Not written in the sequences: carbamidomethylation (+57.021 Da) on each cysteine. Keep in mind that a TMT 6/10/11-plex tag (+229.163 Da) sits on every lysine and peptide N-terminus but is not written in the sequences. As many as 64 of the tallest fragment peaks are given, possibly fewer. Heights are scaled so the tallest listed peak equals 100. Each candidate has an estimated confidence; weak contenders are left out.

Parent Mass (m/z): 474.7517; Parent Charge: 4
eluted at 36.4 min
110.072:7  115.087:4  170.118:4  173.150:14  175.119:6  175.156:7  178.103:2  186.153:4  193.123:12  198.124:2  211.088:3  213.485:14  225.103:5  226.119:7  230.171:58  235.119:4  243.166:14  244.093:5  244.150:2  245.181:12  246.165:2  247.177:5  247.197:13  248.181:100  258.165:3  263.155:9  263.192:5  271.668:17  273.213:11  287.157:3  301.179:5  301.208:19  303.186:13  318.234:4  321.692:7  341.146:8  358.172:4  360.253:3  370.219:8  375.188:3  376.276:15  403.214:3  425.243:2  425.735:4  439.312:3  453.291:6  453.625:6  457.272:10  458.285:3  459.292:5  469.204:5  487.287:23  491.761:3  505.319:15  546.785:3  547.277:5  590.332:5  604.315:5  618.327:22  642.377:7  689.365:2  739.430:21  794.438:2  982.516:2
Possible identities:
1. AWMAPQDQPHEK, 99%
PTMs: only the fixed ones
Theoretical neutral mass: 1894.9765 Da
Precursor error: +0.6 ppm
Cleavages seen: 9 of 11
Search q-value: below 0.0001
Order taken from the database: P5-Q6, D7-Q8
Peak annotations:
tag ion: 230.171
b2: 487.287
b3: 618.327
y4: 739.430
b1: 301.208
y1: 376.276
y2: 505.319
a1: 273.213
internal-PQD: 341.146
y4++: 370.219
y3: 642.377
imm. H: 110.072
y3++: 321.692
y8++: 604.315
y7-NH3++: 547.277
a2: 459.292
a3: 590.332
internal-PQDQ: 469.204
y5-NH3++: 425.735
y8+++: 403.214
y6++: 491.761
y7-H2O++: 546.785
y6: 982.516
b4: 689.365
y5-H2O++: 425.243

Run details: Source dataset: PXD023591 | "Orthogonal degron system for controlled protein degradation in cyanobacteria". Taxonomy: Synechococcus elongatus PCC 7942 = FACHB-805. Sample details: strain: PCC 7942; method: TMT labelling, nanoLC-MS/MS Q Exactive HF-X, HCD DDA; mixed conditions: uninduced, 2 h induced, 4 h induced degron system (3 replicates each). Proteolytic enzyme: trypsin.